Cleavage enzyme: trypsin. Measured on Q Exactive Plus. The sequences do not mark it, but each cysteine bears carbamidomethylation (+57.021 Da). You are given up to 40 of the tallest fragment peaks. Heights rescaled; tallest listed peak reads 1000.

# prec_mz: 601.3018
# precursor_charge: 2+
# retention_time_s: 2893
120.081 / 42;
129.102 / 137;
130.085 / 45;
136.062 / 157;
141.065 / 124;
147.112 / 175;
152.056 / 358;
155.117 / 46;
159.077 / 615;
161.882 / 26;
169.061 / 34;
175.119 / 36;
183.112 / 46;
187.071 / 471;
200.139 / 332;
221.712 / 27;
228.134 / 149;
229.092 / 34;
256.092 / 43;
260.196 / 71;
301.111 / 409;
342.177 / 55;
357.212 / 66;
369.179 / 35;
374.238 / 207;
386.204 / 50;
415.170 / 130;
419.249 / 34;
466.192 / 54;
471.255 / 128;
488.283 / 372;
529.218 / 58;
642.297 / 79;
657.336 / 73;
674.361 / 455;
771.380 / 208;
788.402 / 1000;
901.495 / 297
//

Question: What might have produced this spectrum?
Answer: DANINWNNLK
Match probability: 0.99
Other candidates: n/a

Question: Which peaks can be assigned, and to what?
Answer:
788.402,y6
159.077,a2
187.071,b2
674.361,y5
301.111,b3
488.283,y4
200.139,internal-NI-CO
901.495,y7
771.380,y6-NH3
374.238,y3
147.112,y1
228.134,internal-NI
129.102,y1-H2O
415.170,internal-NWN
471.255,y4-NH3
657.336,y5-NH3
260.196,y2
357.212,y3-NH3
529.218,internal-NWNN
342.177,internal-NIN
130.085,y1-NH3
169.061,b2-H2O
229.092,internal-NN

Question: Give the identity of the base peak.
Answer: m/z 788.402 represents y6, namely the last 6 residues (NWNNLK), charge 1+.

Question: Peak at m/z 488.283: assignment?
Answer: m/z 488.283 is labelled y4, which refers to the last 4 residues (NNLK), charge 1+.

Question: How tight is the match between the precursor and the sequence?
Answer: Since the calculated m/z is 601.3016, the error works out to +0.3 ppm.